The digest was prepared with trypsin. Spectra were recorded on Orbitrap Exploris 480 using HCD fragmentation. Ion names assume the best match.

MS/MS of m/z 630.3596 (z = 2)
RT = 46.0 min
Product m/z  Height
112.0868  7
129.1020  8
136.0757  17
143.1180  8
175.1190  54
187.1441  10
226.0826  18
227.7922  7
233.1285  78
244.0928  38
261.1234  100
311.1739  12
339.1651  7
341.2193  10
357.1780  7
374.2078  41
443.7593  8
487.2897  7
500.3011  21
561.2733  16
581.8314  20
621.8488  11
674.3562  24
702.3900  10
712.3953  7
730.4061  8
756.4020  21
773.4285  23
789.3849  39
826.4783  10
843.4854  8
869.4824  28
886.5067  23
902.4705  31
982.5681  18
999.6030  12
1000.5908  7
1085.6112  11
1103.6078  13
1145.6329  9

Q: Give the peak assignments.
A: b2 at 261.1234, a2 at 233.1285, y1 at 175.1190, b3 at 374.2078, y7-NH3 at 869.4824, y7 at 886.5067, y6 at 773.4285, y8²⁺ at 500.3011, y6-NH3 at 756.4020, y9²⁺ at 581.8314, y8-NH3 at 982.5681, imm. Y at 136.0757, y8 at 999.6030, precursor-NH3²⁺ at 621.8488, y5 at 702.3900, y9-NH3 at 1145.6329, y7²⁺ at 443.7593, imm. R-NH3 at 112.0868, b4 at 487.2897

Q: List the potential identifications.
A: PYILAEELRR
How sure: firm

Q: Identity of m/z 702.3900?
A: m/z 702.3900 = y5; the last 5 residues (EELRR), charge 1+.

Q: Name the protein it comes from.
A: Alpha-actinin-2 (Actn2, Q9JI91), residues 843 to 852.

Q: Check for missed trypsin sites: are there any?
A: Cleavage did not occur after R9; the total is 1.

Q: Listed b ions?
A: b2, b3 and b4.